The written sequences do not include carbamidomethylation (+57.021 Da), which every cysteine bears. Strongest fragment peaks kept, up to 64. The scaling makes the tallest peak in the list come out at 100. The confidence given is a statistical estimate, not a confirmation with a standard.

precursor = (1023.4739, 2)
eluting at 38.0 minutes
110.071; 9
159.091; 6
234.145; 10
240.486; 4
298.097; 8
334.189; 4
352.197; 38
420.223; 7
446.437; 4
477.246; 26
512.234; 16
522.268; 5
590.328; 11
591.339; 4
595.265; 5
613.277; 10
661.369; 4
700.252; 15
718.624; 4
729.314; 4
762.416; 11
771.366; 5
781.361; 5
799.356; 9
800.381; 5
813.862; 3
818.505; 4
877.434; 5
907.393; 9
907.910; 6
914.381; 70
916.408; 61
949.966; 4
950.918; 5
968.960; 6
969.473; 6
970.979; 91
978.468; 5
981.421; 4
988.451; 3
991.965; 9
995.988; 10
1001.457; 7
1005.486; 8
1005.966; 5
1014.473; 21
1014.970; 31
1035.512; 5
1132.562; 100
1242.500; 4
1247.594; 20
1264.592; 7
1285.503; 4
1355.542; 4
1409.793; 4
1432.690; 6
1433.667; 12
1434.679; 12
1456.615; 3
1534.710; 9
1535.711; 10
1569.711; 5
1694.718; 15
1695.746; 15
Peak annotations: 234.145 y2 | 420.223 y3 | 477.246 y4 | 590.328 y5 | 661.369 y6 | 762.416 y7 | 877.434 y8 | 1035.512 y10 | 1132.562 y11 | 1247.594 y12 | 1433.667 y13 | 1534.710 y14 | 916.408 y16^2 | 352.197 b3 | 512.234 b4 | 613.277 b5 | 799.356 b6 | 914.381 b7 | 1456.615 b13 | 1569.711 b14 | 813.862 b15^2 | 907.393 y16-18^2 | 334.189 b3-18 | 595.265 b5-18 | 1014.473 precursor-18^2 | 1014.970 precursor-17^2 | 298.097 int HC | 110.071 immonium H | 159.091 immonium W | 1434.679 y13 isotope | 1535.711 y14 isotope
Top hit: TLHCTWDPGTDTALGWSK
P(correct): 0.99
Other contenders: none in contention
Explained intensity: 66% | Bonds covered: 14 of 17 | Observed mass: 2044.933 Da | Order not fixed by the main ion series: T1-L2, G9-T10, S17-K18

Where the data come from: Conditions of this sample: run type: standard. Fragmentation by HCD. Sample: chemically synthesised peptides.